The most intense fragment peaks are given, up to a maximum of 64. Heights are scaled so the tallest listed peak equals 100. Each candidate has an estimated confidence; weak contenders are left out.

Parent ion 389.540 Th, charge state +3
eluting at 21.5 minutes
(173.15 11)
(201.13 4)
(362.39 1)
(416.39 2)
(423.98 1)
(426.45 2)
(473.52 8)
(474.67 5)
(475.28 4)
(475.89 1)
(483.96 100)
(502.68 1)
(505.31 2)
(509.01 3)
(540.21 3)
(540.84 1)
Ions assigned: 483.96 = y_8 2+ | 540.21 = y_9 2+ | 201.13 = b_2 | 173.15 = a_2
Plausible peptides:
- SLDHQGINFK(+8.01) - more likely than not, 80%
- none of these - less likely, 20%
Neutral mass: 1165.598 Da

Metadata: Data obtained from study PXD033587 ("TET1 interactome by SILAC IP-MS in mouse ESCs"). Taxonomy: Mus musculus. The sample: material: embryonic stem cells; silac mix: empty vector IP (light) vs Tet1 FLAG IP (heavy). Digestion protease: trypsin. Fragment spectra were generated by CID and measured on LTQ Orbitrap Velos. Fragment m/z values are accurate only to about 0.5.